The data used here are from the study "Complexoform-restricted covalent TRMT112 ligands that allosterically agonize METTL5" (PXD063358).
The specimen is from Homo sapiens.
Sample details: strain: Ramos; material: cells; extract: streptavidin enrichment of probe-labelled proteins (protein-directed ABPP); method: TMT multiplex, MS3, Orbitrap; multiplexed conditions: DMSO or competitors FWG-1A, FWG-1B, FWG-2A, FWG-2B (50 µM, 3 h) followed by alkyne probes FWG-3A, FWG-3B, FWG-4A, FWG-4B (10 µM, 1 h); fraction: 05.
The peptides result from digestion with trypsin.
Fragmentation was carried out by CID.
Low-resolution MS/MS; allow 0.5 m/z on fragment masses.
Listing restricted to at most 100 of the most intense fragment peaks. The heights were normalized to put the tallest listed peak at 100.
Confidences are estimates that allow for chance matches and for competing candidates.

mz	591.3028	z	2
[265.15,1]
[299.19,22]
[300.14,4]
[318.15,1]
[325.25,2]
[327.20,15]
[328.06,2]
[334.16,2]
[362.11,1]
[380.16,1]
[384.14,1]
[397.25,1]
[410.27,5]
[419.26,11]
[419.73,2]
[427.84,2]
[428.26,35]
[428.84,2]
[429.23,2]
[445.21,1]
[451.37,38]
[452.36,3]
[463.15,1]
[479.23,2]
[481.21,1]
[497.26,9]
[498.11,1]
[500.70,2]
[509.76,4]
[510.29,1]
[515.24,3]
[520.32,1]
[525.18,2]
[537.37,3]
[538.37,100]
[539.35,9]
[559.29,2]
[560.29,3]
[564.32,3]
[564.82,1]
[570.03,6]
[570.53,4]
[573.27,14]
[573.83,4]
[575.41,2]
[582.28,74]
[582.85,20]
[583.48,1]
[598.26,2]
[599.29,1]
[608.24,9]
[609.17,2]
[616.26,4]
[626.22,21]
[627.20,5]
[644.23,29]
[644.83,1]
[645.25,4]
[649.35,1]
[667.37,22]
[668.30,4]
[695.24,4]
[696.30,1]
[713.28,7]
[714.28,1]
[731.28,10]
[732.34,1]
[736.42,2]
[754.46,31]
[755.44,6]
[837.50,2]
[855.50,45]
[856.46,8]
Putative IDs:
1) YYTSESK(tmtpro) (firm)
PTMs: a TMTpro tag on K7 | Elemental formula: C47[13C]7H81N9[15N]2O18 | Calculated mass: 1180.5937 Da | Precursor mass error: -2.2 ppm | Matched intensity: 81% | Backbone bonds with an ion: 6 of 6 | Source protein: Cytochrome b5 type B (CYB5B, O43169) | Protein positions: 142-148 | Species: Homo sapiens | Residues the ladder does not order: none
Labelled peaks: a2 at 299.19, b2 at 327.20, b3-18 at 410.27, y5-18^2 at 419.26, b3 or y5^2 at 428.26, y1 at 451.37, y1 13C at 452.36, b4-18 at 497.26, b4-18 13C at 498.11, y6^2 at 509.76, b4 at 515.24, y2 at 538.37, y2 13C at 539.35, p-18^2 at 582.28, a5 at 616.26, b5-18 at 626.22, b5-18 13C at 627.20, b5 at 644.23, y3 at 667.37, y3 13C at 668.30, b6-18 at 713.28, b6-18 13C at 714.28, b6 at 731.28, b6 13C at 732.34, y4-18 at 736.42, y4 at 754.46, y4 13C at 755.44, y5-18 at 837.50, y5 at 855.50, y5 13C at 856.46